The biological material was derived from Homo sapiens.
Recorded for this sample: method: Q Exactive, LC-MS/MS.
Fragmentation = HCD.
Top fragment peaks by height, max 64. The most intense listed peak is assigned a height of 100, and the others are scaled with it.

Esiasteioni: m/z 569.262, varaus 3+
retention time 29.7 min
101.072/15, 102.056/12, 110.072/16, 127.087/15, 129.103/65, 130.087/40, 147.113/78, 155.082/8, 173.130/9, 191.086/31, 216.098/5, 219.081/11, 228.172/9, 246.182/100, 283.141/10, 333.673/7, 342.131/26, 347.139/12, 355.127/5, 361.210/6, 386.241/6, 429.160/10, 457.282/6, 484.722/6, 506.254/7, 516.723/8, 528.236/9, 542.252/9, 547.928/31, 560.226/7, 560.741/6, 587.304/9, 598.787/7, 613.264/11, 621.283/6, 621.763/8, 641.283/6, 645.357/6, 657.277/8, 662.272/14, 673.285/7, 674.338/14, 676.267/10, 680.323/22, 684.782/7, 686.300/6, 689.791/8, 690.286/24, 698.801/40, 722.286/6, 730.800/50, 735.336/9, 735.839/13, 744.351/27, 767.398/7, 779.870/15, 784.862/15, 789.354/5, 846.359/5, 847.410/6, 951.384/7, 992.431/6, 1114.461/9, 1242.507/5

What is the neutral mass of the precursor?
Result 1704.764 Da; calc: (m/z − 1.00728) × 3.

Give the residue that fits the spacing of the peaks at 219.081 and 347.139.
It works out to 128.058, which fits glutamine (Q) (residue mass 128.059).

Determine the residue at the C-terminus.
That is lysine (K).

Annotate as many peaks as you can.
- 147.113: y1
- 246.182: y2
- 361.210: y3
- 587.304: y5
- 674.338: y6
- 598.787: y10++
- 680.323: y11++
- 744.351: y12++
- 779.870: y13++
- 219.081: b2
- 347.139: b3
- 516.723: b8++
- 673.285: b11++
- 730.800: b12++
- 129.103: y1-H2O
- 130.087: y1-NH3
- 228.172: y2-H2O
- 735.839: y12-NH3++
- 155.082: b2-CH4SO
- 283.141: b3-CH4SO
- 722.286: b12-NH3++
- 191.086: a2
- 547.928: p-CH4SO+++
- 342.131: PED internal
- 429.160: DSPE internal
- 101.072: imm Q
- 102.056: imm E
- 110.072: imm H

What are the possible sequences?
M(ox)AQYNRHDSPEDVK (0.99)

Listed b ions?
b2, b3, b8, b11 and b12.

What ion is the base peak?
At m/z 246.182 the ion is y2, which denotes the last 2 residues (VK), charge 1+.

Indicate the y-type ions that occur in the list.
y1, y2, y3, y5, y6, y10, y11, y12 and y13.